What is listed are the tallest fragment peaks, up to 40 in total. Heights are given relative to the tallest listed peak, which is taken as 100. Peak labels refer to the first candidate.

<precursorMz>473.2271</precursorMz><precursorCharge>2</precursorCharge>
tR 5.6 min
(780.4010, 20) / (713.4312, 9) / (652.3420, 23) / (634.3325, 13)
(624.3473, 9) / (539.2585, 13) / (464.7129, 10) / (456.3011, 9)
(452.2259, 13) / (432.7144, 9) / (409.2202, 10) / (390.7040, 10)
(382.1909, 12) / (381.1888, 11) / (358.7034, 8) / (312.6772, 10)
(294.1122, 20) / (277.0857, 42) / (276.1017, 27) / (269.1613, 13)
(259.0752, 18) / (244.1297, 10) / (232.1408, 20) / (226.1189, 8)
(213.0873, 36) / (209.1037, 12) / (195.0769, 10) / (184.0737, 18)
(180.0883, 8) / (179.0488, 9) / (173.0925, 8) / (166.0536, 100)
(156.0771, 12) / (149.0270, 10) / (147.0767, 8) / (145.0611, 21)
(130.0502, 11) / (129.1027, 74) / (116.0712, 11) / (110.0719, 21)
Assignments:
166.0536	y1 +M(ox)
294.1122	y2 +Q
244.1297	b2 +KD
381.1888	b3 +H
452.2259	b4 +A
539.2585	b5 +S
652.3420	b6 +I
780.4010	b7 +Q
390.7040	b7++
276.1017	y2-H2O
277.0857	y2-NH3
226.1189	b2-H2O
634.3325	b6-H2O
382.1909	b7-NH3++
624.3473	a6
464.7129	precursor-NH3++
209.1037	internal HA
409.2202	internal HASI
110.0719	immonium H
Best match: KDHASIQM(ox) (confidence 0.99)
Precursor error: +1.1 ppm
Intensity explained: 54%
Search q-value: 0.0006
Observed mass: 944.440 Da
Residues the ladder does not order: K1-D2

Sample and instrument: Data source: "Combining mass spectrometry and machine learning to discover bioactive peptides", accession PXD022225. The sample was prepared from Mus musculus. Digestion: none; peptides measured without protease treatment. MS2 fragmentation method: HCD.